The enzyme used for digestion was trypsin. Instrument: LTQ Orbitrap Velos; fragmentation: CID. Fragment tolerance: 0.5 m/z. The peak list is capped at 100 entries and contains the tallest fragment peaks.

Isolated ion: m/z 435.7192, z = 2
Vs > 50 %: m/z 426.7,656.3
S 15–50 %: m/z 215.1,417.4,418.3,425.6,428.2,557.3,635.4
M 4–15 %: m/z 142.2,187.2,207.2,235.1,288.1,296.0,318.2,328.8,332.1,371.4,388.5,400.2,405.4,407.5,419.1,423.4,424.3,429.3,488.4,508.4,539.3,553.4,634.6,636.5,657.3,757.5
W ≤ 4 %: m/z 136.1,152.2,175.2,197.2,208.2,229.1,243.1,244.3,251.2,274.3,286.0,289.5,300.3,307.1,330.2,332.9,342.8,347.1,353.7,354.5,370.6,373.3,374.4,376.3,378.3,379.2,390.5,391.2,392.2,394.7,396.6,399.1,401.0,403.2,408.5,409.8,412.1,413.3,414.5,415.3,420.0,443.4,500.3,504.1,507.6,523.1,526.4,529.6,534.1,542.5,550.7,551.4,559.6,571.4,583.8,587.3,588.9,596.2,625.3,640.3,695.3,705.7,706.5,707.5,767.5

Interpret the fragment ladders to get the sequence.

The precursor at m/z 435.7192 with charge 2+ has a neutral mass of 869.424 Da.

y ions, from the C-terminus, starting at water plus a proton (19.018):
y ion 428.2: +409.2 = an unassigned stretch
y ion 557.3: +129.1 = E
y ion 656.3: +99.0 = V
y ion 757.5: +101.2 = T
Gap between the last y ion and the whole peptide (MH+): 112.9 = L/I

In the b series, reading runs from the N-terminus and begins at a proton (1.007):
b2 215.1: +214.1 = a gap (could be D + V, or L/I + T, in either order)
b4 443.4: +228.3 = a gap (could be D + L/I, or E + V, or M + P, or N + N, in either order)
b5 500.3: +56.9 = G
b6 571.4: +71.1 = A
(MH+ - H2O) less the final b ion: 281.0 = an unassigned stretch

Sequence with mass gaps: LTVEGA[gap 281.0]. L is written for L/I.

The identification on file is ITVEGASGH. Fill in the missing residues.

281.0: SGH, 281.112 by calculation
The peptide's calculated mass is 869.424 Da.

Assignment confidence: near certain
Fragment assignments: 187.2 a2; 197.2 b2-18; 215.1 b2; 328.8 y7^2; 426.7 parent-18^2; 428.2 y5; 429.3 y5+i; 443.4 b4; 500.3 b5; 553.4 b6-18; 557.3 y6; 571.4 b6; 640.3 b7-18; 656.3 y7; 657.3 y7+i; 757.5 y8